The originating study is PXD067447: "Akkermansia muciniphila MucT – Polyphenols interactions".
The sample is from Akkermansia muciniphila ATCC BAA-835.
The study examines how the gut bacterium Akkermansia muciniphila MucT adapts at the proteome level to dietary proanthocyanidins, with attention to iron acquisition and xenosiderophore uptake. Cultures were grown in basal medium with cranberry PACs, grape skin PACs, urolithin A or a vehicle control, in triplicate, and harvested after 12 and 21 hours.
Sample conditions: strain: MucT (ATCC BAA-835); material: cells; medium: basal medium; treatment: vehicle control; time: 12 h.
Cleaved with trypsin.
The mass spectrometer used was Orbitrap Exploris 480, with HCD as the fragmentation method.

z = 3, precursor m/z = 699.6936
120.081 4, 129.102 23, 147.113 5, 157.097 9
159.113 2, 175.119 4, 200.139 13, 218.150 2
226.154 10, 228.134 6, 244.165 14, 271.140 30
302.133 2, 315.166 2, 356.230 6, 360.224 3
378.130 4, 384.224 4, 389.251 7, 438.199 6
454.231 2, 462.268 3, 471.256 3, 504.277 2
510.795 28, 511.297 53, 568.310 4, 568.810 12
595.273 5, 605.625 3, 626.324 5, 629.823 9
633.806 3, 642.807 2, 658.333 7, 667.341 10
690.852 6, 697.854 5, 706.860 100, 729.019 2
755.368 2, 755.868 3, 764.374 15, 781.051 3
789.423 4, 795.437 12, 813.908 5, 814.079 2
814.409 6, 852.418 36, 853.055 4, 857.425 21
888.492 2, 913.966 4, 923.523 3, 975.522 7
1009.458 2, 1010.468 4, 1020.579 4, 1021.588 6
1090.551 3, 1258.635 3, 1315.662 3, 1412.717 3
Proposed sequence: GVNISVDPGPADSVSARDAAAK
ID confidence: 0.99
Competing matches: none
Elemental formula: C87H145N27O33 | Theoretical neutral mass: 2096.0498 Da | Share of listed intensity explained: 57% | Cleavages seen: 15 of 21
Ion assignments: {"y15(2+)": 706.860, "b3": 271.140, "a2": 129.102, "y18(2+)": 857.425, "y16(2+)": 764.374, "y2-H2O": 200.139, "b7-H2O": 667.341, "b2": 157.097, "y13(2+)": 629.823, "y14(2+)": 658.333, "y10": 975.522, "y17(2+) iso1": 814.409, "int(PGPAD)": 438.199, "a4": 356.230, "int(NI)": 228.134, "y1": 147.113, "y17(2+)": 813.908, "y15-H2O(2+)": 697.854, "y8": 789.423, "b4": 384.224, "y19(2+)": 913.966, "y13": 1258.635, "y4": 360.224, "y11": 1090.551, "y15": 1412.717, "y14": 1315.662, "b5": 471.256, "y16-H2O(2+) iso1": 755.868, "y2": 218.150, "b5-NH3": 454.231, "int(SVD)": 302.133, "y16-H2O(2+)": 755.368, "int(NIS)": 315.166, "y9": 888.492}